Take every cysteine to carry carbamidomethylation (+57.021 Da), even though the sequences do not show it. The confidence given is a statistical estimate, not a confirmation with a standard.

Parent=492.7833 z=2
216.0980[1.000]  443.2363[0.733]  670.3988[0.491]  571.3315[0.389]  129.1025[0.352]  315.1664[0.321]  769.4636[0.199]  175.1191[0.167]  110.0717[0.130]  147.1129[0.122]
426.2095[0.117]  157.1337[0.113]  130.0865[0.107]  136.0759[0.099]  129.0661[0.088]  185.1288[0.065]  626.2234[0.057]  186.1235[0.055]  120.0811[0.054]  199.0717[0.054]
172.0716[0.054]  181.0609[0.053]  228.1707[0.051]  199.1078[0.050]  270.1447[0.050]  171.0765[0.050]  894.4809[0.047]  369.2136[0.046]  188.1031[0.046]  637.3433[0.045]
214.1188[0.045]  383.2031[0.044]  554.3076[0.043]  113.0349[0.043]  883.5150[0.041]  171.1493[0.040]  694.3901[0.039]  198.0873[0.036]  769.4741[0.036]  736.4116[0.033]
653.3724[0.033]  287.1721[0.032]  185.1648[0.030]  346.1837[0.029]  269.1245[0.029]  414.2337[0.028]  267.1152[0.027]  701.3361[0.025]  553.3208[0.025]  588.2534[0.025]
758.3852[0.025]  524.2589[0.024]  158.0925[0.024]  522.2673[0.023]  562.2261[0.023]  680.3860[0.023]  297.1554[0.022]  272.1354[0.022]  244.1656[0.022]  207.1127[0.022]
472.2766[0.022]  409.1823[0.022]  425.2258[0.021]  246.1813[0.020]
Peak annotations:
  175.1191 y1
  346.1837 y3
  443.2363 y4
  571.3315 y5
  670.3988 y6
  769.4636 y7
  883.5150 y8
  216.0980 b2
  315.1664 b3
  414.2337 b4
  158.0925 y1-17
  272.1354 y2-17
  425.2258 y4-18
  426.2095 y4-17
  554.3076 y5-17
  653.3724 y6-17
  198.0873 b2-18
  199.0717 b2-17
  297.1554 b3-18
  188.1031 a2
  287.1721 a3
  172.0716 GN internal
  186.1235 NV-28 internal
  214.1188 NV internal
  228.1707 VK internal
  269.1245 PGN internal
Putative IDs:
- TNVVKPGNR: 99%
PTMs: none; Formula: C41H73N15O13; Monoisotopic mass: 983.5512 Da; Explained intensity: 66%; Bond coverage: 7 of 8; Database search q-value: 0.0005; Species: Spodoptera frugiperda; Measured neutral mass: 983.552 Da

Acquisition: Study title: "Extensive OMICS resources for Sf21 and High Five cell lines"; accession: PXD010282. Organisms in this study: Spodoptera frugiperda and Trichoplusia ni. Sample conditions: strain: Sf21; material: cells; extract: tryptic peptides, high pH reversed-phase prefractionated; method: MaxQuant Andromeda peak list, HCD FTMS. Proteins were subjected to digestion with trypsin. Peaks come from MaxQuant's processed lists, in which most multiply charged fragments are given as 1+.